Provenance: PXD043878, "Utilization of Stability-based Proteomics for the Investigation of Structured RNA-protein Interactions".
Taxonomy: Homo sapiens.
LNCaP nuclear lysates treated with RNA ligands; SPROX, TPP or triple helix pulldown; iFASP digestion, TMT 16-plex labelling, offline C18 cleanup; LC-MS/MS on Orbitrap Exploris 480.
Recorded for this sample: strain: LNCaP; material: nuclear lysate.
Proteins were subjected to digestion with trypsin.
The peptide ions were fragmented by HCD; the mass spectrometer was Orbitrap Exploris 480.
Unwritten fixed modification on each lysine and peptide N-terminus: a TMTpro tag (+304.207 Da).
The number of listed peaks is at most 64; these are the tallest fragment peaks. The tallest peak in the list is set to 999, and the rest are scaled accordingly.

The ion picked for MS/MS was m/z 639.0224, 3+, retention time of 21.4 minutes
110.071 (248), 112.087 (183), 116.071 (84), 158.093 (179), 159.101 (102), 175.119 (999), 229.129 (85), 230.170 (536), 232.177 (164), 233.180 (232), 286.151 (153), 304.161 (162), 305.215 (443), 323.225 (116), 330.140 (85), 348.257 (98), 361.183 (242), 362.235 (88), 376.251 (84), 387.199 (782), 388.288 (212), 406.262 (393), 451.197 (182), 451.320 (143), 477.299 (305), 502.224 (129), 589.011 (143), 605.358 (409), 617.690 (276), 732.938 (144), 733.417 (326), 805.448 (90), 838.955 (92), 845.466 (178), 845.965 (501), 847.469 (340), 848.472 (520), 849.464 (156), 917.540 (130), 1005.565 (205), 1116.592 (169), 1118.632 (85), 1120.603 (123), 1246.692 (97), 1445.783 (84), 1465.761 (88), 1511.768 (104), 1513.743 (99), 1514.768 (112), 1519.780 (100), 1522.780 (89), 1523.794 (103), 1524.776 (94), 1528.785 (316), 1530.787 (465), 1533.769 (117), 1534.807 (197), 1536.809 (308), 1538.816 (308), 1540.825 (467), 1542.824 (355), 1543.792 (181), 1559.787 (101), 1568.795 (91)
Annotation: [(175.119, "y1 +R"), (304.161, "y2 +E"), (451.197, "y3 +M(ox)"), (406.262, "b1 +T"), (477.299, "b2 +A"), (605.358, "b3 +Q"), (733.417, "b4 +Q"), (917.540, "b6 +IA"), (732.938, "b8²⁺ +KD"), (158.093, "y1-NH3"), (286.151, "y2-H2O"), (387.199, "y3-CH4SO"), (502.224, "y4-CH4SO"), (1005.565, "y6-CH4SO"), (617.690, "precursor-CH4SO³⁺"), (112.087, "immonium R-NH3"), (305.215, "intact tag")]
Sequences that fit:
#1 TAQQIAKDM(ox)ER: very high
Modified residues: oxidation on M9 | Elemental formula: C68[13C]14H141N19[15N]4O26S | Backbone bonds with an ion: 8 of 10 | Precursor neutral mass: 1914.045 Da